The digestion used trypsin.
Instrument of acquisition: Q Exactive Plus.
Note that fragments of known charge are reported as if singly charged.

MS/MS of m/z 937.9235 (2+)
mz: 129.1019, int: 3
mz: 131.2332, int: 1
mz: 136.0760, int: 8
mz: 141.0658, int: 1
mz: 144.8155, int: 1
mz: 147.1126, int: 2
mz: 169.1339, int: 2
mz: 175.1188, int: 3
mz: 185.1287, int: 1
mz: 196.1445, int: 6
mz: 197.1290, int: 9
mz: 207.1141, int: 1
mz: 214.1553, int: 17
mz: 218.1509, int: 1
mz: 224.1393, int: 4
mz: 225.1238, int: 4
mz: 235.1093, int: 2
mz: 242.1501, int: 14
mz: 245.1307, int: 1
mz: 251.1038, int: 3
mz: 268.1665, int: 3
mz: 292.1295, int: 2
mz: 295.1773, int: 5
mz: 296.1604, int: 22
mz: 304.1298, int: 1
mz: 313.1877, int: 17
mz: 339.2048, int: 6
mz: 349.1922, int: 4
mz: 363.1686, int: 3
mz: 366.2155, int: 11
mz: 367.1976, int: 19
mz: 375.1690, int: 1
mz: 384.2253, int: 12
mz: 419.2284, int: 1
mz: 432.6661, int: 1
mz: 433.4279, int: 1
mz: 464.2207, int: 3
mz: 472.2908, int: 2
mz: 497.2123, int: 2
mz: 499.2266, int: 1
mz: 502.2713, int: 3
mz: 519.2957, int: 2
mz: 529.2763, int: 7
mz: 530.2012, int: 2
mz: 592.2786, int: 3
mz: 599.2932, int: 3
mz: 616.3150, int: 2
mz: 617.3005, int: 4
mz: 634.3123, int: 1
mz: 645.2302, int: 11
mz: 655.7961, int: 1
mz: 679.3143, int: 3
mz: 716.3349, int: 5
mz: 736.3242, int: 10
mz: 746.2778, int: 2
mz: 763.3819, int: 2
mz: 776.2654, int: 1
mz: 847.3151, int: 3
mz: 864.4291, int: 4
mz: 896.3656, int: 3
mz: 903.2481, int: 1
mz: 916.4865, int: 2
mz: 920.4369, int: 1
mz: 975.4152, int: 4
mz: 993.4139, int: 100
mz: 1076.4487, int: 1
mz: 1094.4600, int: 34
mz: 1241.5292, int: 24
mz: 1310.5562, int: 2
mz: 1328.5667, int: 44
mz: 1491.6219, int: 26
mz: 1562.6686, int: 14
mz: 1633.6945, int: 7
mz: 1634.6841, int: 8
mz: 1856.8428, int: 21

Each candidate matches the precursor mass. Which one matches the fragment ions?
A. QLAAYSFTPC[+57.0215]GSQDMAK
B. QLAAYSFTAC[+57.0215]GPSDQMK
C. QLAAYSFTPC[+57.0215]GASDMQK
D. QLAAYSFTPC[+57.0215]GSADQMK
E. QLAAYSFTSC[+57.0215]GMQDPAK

Option A. Matched b and y ions stand at 20 for A, 13 for B, 16 for C, 17 for D and 14 for E.

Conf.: near certain
Peak annotations:
  147.1126 y1
  218.1509 y2
  349.1922 y3
  464.2207 y4
  592.2786 y5
  679.3143 y6
  736.3242 y7
  896.3656 y8
  993.4139 y9
  497.2123 y9²⁺
  1094.4600 y10
  1241.5292 y11
  1328.5667 y12
  1491.6219 y13
  1562.6686 y14
  1633.6945 y15
  242.1501 b2
  313.1877 b3
  384.2253 b4
  634.3123 b6
  129.1019 y1-H2O
  975.4152 y9-H2O
  1076.4487 y10-H2O
  1310.5562 y12-H2O
  224.1393 b2-H2O
  225.1238 b2-NH3
  295.1773 b3-H2O
  296.1604 b3-NH3
  366.2155 b4-H2O
  367.1976 b4-NH3
  529.2763 b5-H2O
  616.3150 b6-H2O
  617.3005 b6-NH3
  763.3819 b7-H2O
  864.4291 b8-H2O
  214.1553 a2
  185.1287 internal-LA
  207.1141 internal-AY-CO
  235.1093 internal-AY
  251.1038 internal-YS
  419.2284 internal-LAAY
  499.2266 internal-YSFT
  530.2012 internal-PC[+57.0215]GSQ
  645.2302 internal-PC[+57.0215]GSQD
  136.0760 immonium Y
  1634.6841 y15 iso1